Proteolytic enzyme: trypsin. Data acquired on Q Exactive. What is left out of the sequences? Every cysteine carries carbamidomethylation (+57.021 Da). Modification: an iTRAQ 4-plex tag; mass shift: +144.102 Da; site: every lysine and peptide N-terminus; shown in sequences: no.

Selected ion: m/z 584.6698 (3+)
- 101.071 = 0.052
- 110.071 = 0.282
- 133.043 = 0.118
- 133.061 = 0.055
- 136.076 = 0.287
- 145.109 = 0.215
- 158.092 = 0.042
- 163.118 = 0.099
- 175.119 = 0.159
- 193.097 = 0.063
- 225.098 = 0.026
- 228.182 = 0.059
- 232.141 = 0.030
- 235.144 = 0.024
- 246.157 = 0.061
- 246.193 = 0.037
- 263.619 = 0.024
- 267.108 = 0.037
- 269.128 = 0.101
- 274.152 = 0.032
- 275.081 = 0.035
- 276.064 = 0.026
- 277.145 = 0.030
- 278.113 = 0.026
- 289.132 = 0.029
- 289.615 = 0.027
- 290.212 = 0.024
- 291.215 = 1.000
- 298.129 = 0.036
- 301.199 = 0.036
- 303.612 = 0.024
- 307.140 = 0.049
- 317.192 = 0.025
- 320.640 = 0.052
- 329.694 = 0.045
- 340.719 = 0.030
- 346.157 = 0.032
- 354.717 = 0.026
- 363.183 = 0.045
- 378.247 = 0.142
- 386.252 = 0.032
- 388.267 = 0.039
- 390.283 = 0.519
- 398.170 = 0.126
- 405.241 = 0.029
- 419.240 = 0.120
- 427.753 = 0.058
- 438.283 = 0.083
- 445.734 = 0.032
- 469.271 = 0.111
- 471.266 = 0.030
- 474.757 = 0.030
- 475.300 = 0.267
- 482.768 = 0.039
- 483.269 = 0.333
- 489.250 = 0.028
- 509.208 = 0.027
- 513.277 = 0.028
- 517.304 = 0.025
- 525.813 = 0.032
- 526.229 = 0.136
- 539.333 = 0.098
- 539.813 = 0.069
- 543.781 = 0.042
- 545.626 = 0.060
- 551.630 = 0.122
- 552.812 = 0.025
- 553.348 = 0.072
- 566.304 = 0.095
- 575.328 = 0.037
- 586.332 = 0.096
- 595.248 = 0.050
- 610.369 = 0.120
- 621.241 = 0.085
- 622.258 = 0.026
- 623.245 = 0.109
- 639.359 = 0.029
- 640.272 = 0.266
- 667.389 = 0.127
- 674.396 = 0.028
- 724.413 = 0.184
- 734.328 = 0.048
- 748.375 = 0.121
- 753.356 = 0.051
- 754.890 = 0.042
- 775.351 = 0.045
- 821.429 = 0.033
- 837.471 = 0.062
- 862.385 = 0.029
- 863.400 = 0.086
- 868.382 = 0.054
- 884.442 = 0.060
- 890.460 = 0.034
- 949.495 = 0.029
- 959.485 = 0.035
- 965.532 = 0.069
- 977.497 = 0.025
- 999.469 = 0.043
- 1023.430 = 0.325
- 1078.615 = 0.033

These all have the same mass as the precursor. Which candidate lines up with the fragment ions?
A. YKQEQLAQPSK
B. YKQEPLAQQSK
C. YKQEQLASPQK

YKQEQLAQPSK, option A. How many b and y ions match? 13 for A, 5 for B and 10 for C.

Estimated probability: 99%
Labelled peaks: 101.071 [imm Q], 136.076 [imm Y], 145.109 [whole tag], 291.215 [y1], 354.717 [b3++], 378.247 [y2], 419.240 [b4++], 474.757 [b5-NH3++], 475.300 [y3], 483.269 [b5++], 539.813 [b6++], 575.328 [b7++], 586.332 [y4-NH3], 639.359 [b8++], 674.396 [y5], 837.471 [b4], 965.532 [b5], 1078.615 [b6]